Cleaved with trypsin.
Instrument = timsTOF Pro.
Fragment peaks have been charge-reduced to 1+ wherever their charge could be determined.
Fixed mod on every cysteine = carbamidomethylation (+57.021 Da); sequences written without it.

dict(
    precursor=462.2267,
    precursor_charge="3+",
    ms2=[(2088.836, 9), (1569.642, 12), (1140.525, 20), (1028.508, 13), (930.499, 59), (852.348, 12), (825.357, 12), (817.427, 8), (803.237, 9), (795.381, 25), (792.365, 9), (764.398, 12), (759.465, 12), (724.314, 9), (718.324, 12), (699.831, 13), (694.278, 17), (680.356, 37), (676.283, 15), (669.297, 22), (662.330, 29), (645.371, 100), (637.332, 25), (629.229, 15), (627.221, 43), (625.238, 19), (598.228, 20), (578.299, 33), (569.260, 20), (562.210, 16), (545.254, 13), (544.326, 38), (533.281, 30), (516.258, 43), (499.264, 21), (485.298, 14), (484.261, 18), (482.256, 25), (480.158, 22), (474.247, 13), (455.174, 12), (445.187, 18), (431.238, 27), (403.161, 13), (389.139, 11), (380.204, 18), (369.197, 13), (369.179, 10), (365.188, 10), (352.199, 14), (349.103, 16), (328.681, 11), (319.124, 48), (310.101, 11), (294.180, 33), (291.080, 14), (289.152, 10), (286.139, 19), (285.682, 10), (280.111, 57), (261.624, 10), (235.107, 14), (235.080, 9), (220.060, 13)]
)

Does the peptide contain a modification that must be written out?
No, nothing to report.

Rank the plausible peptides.
FCFGDITIHFK
Assignment confidence: 0.99

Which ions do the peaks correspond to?
  294.180 y2 +FK
  431.238 y3 +H
  544.326 y4 +I
  645.371 y5 +T
  930.499 y8 +GDI
  455.174 b3 +FCF
  627.221 b5 +GD
  280.111 a2
  286.139 GDI internal
  352.199 TIH internal
  499.264 TIHF internal

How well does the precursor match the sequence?
Since the calculated m/z is 462.2288, the error works out to -4.5 ppm.